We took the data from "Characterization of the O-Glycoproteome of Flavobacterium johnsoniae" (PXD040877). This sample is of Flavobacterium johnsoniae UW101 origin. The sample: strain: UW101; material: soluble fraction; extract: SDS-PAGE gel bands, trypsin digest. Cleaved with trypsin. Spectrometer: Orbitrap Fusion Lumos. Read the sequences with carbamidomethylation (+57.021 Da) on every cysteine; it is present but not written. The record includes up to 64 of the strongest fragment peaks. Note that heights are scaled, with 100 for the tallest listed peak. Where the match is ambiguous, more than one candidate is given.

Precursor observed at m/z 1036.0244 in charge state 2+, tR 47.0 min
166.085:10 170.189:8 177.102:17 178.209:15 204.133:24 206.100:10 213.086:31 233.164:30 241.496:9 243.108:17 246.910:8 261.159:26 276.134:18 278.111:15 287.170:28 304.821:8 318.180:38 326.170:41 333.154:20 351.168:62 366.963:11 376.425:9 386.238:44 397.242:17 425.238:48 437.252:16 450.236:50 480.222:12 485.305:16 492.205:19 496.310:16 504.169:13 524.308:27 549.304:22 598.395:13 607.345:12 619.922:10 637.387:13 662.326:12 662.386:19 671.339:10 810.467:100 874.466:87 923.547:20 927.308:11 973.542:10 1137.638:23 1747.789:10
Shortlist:
* LFGFQNYDVIPDIVVM[Oxidation]GK (prob. 0.90)
Modifications: oxidation on M16
Chemical formula: C97H147N21O27S
Error: -7.4 ppm
Matched intensity: 69%
Cleavages seen: 8 of 17
Precursor neutral mass: 2070.034 Da
Order not fixed by the main ion series: L1-F2, F4-I10, P11-D12, G17-K18
Fragment ions:
- 204.133: y2
- 351.168: y3
- 450.236: y4
- 549.304: y5
- 662.386: y6
- 874.466: y8
- 261.159: b2
- 318.180: b3
- 287.170: y3-CH4SO
- 386.238: y4-CH4SO
- 485.305: y5-CH4SO
- 810.467: y8-CH4SO
- 923.547: y9-CH4SO
- 1137.638: y11-CH4SO
- 233.164: a2
- 326.170: internal-IPD
- 333.154: internal-GFQ
- 425.238: internal-DVIP
- 480.222: internal-FGFQ
- 492.205: internal-NYDV
- 524.308: internal-PDIVV
- 671.339: internal-PDIVVM[Oxidation]